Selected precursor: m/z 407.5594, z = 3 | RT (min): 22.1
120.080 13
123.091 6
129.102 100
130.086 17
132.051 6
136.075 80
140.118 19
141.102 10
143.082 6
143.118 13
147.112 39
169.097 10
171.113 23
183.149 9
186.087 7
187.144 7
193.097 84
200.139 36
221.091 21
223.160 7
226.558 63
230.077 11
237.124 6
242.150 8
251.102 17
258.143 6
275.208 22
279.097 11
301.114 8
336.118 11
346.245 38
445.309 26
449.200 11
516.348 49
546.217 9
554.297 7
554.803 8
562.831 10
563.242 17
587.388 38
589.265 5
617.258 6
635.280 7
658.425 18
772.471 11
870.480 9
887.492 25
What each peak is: y1-H2O = 129.102, y1-NH3 = 130.086, imm(Y) = 136.075, int AA = 143.082, a2 = 143.118, y1 = 147.112, b2 = 171.113, int NA = 186.087, int GY-CO = 193.097, int AK = 200.139, int GY = 221.091, y4(2+) = 223.160, int DN = 230.077, int AAV = 242.150, int YD-CO = 251.102, y2 = 275.208, int YD = 279.097, int DNA = 301.114, int GYD = 336.118, y3 = 346.245, y4 = 445.309, b4 = 449.200, y5 = 516.348, b5-NH3 = 546.217, y11(2+) = 554.297, y11(2+) isotope = 554.803, b5 = 563.242, y6 = 587.388, b6-NH3 = 617.258, y7 = 658.425, y8 = 772.471, y9-NH3 = 870.480, y9 = 887.492
ID: IGYDNAAAVAKK (99%)
Modifications: none
Formula: C54H89N15O17
Precursor error: +0.2 ppm
Residues whose order the peaks leave open: none

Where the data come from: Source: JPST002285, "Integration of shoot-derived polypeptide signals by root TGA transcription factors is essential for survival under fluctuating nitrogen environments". organism=Arabidopsis thaliana. Proteins were subjected to digestion with trypsin. MS/MS on Orbitrap Exploris 480, fragmentation by HCD.